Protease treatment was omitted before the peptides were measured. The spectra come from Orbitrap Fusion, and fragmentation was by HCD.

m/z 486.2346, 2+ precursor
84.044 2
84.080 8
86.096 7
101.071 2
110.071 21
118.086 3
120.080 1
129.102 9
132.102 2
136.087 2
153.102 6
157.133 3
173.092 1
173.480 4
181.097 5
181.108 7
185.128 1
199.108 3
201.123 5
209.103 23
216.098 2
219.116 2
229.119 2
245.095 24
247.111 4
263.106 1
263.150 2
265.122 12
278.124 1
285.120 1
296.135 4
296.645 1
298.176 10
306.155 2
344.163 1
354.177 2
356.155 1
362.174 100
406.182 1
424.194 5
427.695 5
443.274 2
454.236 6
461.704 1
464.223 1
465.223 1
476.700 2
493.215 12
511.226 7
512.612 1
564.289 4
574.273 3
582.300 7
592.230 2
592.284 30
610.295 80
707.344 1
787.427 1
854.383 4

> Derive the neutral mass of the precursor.
970.455 Da, obtained as 2 × (m/z − 1.00728).

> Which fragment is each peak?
{"y1+ +V": 118.09, "y2+ +M[+15.9949]": 265.12, "y3+ +P": 362.17, "b2+ +HA": 209.10, "b3+ +S": 296.14, "b4+ +Q": 424.19, "b5+ +S": 511.23, "b6+ +V": 610.30, "b7+ +P": 707.34, "b7++": 354.18, "b8+ +M[+15.9949]": 854.38, "b8++": 427.70, "y2-CH4SO+": 201.12, "y3-CH4SO+": 298.18, "y3-H2O+": 344.16, "b3-H2O+": 278.12, "b4-H2O+": 406.18, "b5-H2O+": 493.22, "b5-H2O++": 247.11, "b6-H2O+": 592.28, "b6-H2O++": 296.65, "a2+": 181.11, "a6+": 582.30, "p-CH4SO++": 454.24, "internal SQ": 216.10, "internal PM[+15.9949]": 245.10, "immonium Q-NH3": 84.04, "immonium Q": 101.07, "immonium H": 110.07}

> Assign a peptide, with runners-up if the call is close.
{"HASQSVPM[+15.9949]V": 0.99}

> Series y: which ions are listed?
y1, y2 and y3.

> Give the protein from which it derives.
Nucleoprotein TPR (TPR, P12270), residues 2236 to 2244.